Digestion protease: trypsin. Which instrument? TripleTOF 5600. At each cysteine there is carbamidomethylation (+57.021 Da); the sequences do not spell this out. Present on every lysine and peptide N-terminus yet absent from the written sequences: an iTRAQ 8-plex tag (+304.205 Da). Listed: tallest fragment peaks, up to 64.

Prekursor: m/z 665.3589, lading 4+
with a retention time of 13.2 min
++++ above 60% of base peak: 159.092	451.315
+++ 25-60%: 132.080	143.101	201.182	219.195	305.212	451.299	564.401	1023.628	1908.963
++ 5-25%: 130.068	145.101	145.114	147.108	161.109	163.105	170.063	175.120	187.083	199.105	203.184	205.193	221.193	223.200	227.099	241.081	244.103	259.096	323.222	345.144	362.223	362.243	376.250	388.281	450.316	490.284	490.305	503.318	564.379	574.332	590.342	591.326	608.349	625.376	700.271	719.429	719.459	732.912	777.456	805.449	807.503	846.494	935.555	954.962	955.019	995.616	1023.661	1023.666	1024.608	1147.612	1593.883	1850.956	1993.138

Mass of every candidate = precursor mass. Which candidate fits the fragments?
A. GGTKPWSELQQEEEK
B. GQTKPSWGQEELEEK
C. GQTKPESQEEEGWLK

GQTKPESQEEEGWLK, listed as C. How many b and y ions does each candidate match? 1 for A, 3 for B and 9 for C.

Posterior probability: 0.99
Fragment annotation: 159.09 Imm-W, 305.21 tag ion, 451.32 y1, 490.28 b2, 503.32 b4-H2O^2, 564.40 y2, 591.33 b3, 625.38 b6^2, 700.27 internal PESQEE, 732.91 b8^2, 807.50 y4, 1023.63 b4, 1593.88 b9, 1908.96 b12